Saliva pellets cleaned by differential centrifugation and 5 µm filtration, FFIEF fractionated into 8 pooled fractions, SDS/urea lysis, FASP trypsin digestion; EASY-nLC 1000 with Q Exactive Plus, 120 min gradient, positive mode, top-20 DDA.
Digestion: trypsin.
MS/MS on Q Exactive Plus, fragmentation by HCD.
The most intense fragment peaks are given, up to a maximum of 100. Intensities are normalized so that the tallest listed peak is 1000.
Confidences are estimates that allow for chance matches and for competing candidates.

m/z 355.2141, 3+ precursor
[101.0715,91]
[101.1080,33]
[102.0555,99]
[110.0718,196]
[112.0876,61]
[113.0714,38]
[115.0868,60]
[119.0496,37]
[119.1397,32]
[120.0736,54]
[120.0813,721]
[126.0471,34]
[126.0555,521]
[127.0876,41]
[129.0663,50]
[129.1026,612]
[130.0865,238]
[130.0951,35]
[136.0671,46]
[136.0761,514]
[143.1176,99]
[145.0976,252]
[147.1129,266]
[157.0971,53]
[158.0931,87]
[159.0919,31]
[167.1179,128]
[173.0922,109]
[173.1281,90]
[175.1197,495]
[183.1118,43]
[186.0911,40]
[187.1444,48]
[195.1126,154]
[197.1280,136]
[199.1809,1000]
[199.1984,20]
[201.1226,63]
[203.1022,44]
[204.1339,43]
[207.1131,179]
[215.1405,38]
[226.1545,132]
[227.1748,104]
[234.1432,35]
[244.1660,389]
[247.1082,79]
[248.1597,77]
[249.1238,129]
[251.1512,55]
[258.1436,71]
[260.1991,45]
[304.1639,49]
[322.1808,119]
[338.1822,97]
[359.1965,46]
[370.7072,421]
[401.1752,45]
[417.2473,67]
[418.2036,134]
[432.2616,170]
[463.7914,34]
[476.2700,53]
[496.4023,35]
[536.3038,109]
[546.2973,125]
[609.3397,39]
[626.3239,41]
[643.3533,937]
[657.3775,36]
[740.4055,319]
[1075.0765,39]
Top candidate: LLPPPKNER, very high, 99%
Modified residues: none
Elemental formula: C48H82N14O13
Bonds covered: 7 of 8
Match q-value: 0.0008
Fragment annotation: 101.1080 K immonium, 102.0555 E immonium, 112.0876 R-NH3 immonium, 158.0931 y1-NH3, 175.1197 y1, 199.1809 a2, 227.1748 b2, 304.1639 y2, 322.1808 y5^2, 370.7072 y6^2, 401.1752 y3-NH3, 418.2036 y3, 546.2973 y4, 626.3239 y5-NH3, 643.3533 y5, 740.4055 y6